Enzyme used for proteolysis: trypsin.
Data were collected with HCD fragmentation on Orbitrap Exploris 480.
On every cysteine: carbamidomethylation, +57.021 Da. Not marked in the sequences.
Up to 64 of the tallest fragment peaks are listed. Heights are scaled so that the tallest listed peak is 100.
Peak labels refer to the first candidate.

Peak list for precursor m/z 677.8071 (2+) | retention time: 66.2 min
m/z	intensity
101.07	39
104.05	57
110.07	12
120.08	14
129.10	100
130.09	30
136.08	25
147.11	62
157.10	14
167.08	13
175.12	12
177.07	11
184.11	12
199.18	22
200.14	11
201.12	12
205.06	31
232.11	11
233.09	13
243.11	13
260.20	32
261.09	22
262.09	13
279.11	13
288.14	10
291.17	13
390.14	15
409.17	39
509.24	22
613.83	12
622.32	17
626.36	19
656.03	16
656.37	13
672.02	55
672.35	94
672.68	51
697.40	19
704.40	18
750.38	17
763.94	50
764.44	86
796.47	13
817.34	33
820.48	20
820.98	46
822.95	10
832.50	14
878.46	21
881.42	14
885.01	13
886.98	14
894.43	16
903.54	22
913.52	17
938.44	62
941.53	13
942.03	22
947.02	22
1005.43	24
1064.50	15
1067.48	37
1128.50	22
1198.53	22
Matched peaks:
y1: 147.11
y3: 291.17
y5: 509.24
y6: 622.32
y7: 750.38
y8: 881.42
y9: 938.44
y10: 1067.48
y11: 1198.53
b2: 157.10
b3: 288.14
y1-NH3: 130.09
a2: 129.10
Imm-Q: 101.07
Imm-M: 104.05
Proposed peptides: {"GVMEGMQLSMSGK": "strong, 90%"}
Modifications: none
Molecular formula: C54H95N15O19S3
Error: -7.0 ppm
Cleavages seen: 9 of 12
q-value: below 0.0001
Protein match: Chaperone protein DnaJ (dnaJ, A0A139KYK7)
Organism: Bacteroides intestinalis
Measured neutral mass: 1353.600 Da
Order not fixed by the main ion series: G1-V2, S9-M10, S11-G12